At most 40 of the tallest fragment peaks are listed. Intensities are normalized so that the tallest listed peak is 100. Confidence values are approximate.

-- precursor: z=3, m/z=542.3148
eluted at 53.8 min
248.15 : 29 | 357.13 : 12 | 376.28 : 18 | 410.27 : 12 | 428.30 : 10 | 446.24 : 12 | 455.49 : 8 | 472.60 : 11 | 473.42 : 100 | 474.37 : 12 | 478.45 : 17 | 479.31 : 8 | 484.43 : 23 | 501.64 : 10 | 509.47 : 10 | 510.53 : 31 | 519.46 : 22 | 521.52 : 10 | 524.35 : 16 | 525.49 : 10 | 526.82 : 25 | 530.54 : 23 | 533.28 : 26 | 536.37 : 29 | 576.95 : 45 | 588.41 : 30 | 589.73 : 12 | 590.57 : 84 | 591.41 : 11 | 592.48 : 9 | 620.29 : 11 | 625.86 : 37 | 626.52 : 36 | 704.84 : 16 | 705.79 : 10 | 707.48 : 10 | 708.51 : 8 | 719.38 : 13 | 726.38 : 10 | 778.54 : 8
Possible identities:
  SSSIASFK(tmt)DPK(tmt) (confidence 0.99)
Mods: a TMT 6/10/11-plex tag on K8 and a TMT 6/10/11-plex tag on K11
Molecular formula: C67[13C]8H123N15[15N]2O22
Precursor error: -0.7 ppm
Explained intensity: 49%
Bond coverage: 5 of 10
Source protein: Plastin-2 (Lcp1, Q61233)
Location: 535-545
Fragment annotation: 473.42 (y2), 590.57 (y6²⁺), 576.95 (b9²⁺), 510.53 (b8-H2O²⁺), 588.41 (y3), 536.37 (p-H2O³⁺), 533.28 (b6), 519.46 (b8²⁺), 376.28 (y1), 446.24 (b5), 474.37 (y2 M+1)

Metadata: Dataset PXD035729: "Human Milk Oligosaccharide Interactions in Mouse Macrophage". The sample material stems from Mus musculus. Sample details: strain: RAW 264.7; material: macrophage cells; extract: streptavidin enrichment of probe-crosslinked proteins. The peptides come from proteins digested with trypsin. The experiment used CID for fragmentation. Expect fragment mass errors of up to 0.5 m/z.